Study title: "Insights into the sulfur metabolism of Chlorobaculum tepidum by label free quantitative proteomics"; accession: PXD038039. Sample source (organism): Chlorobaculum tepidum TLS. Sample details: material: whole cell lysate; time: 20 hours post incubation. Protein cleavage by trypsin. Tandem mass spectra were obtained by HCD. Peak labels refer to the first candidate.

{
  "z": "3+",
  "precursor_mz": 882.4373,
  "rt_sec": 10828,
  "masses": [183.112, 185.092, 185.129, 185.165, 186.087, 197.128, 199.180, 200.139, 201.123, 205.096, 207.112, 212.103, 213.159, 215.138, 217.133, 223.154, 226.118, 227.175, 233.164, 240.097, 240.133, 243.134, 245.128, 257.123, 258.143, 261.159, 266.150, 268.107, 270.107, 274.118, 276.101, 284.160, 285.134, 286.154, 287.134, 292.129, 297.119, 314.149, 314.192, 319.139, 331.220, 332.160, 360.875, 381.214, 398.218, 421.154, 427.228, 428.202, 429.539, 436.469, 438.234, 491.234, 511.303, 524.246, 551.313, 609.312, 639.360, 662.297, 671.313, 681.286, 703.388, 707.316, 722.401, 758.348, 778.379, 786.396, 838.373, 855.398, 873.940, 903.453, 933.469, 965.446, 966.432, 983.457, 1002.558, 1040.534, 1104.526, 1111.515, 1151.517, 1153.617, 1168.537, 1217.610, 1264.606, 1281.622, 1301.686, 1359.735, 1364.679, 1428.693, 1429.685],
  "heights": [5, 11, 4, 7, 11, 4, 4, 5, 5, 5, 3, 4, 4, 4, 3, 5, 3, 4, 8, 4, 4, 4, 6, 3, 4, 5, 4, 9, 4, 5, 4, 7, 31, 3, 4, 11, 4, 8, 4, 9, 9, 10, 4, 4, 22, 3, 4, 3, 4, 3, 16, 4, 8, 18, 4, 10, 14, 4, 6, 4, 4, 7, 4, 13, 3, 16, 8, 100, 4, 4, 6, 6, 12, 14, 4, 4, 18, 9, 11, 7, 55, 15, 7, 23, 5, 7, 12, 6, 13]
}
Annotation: y4 = 524.246, y5 +F = 671.313, y6 +S = 758.348, y7 +P = 855.398, y7²⁺ = 428.202, y8 +Q = 983.457, y9 +Q = 1111.515, y10 +G = 1168.537, y11 +I = 1281.622, y12 +F = 1428.693, b2 +FH = 285.134, b3 +I = 398.218, b4 +L = 511.303, b6 +GA = 639.360, b7 +M(ox) = 786.396, b8 +F = 933.469, b10 +GN = 1104.526, b11 +L = 1217.610, b11²⁺ = 609.312, b12 +F = 1364.679, y2-H2O = 286.154, y2-NH3 = 287.134, y7-NH3 = 838.373, y8-H2O = 965.446, y8-NH3 = 966.432, y10-NH3 = 1151.517, b7-CH4SO = 722.401, b10-CH4SO = 1040.534, b11-CH4SO = 1153.617, int PS = 185.092, int GQ = 186.087, int IL-CO = 199.180, int FG = 205.096, int QP = 226.118, int IL = 227.175, int LF-CO = 233.164, int QQ = 257.123, int LF = 261.159, int SFG-H2O = 274.118, int GAM(ox) = 276.101, int SFG = 292.129, int PSF-H2O = 314.149, int FGN = 319.139, int PSF = 332.160, int IGQQ = 427.228, int PSFGYE = 681.286
Matches:
1) FHILGAM(ox)FGNLFIGQQPSFGYER (99%)
Theoretical neutral mass: 2644.2897 Da | Precursor mass error: +0.2 ppm | Matched intensity: 72% | Bond coverage: 16 of 22 | Stretches of unproven order: F1-H2, G5-A6, G9-N10, G20-R23